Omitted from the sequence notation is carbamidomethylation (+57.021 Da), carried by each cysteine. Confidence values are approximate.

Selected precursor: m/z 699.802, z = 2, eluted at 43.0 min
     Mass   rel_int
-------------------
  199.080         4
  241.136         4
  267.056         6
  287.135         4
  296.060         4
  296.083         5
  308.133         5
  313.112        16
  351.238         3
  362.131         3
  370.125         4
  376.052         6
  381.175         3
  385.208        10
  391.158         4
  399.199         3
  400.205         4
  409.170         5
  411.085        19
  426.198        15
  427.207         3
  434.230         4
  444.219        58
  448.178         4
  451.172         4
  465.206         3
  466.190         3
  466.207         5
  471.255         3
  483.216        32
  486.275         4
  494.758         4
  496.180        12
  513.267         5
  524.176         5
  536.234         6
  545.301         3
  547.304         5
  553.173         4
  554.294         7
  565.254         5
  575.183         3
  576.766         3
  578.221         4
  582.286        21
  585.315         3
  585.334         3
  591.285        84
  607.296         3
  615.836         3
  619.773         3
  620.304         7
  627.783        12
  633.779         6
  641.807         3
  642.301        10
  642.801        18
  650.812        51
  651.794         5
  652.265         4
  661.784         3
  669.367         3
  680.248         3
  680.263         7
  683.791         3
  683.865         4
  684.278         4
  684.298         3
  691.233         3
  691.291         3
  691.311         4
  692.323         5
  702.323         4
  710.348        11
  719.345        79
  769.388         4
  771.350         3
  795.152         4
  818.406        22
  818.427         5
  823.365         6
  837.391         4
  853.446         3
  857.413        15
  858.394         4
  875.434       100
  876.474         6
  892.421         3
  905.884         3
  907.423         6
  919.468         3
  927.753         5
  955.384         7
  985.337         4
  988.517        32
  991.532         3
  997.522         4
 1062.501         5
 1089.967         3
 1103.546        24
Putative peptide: S(+79.97)QDLGVQFPGDR, 99%
PTMs: phosphorylation on S1
Calculated monoisotopic mass: 1397.5977 Da
Matched intensity: 67%
Interpreted peaks:
296.060  b2
313.112  b3-H3PO4
385.208  internal-DLGV
411.085  b3
426.198  b4-H3PO4
444.219  y4
483.216  b5-H3PO4
494.758  y9++
496.180  a4
524.176  b4
582.286  b6-H3PO4
591.285  y5
607.296  y11-H2O++
650.812  parent-H3PO4++
652.265  a6
680.263  b6
691.291  parent-NH3++
702.323  y6-NH3
710.348  b7-H3PO4
719.345  y6
818.406  y7
857.413  b8-H3PO4
858.394  y8-NH3
875.434  y8
955.384  b8
988.517  y9
1103.546  y10

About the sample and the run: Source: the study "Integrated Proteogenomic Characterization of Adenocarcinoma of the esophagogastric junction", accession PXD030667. The sample derives from Homo sapiens. The enzyme used for digestion was trypsin. Instrument of acquisition: autoflex.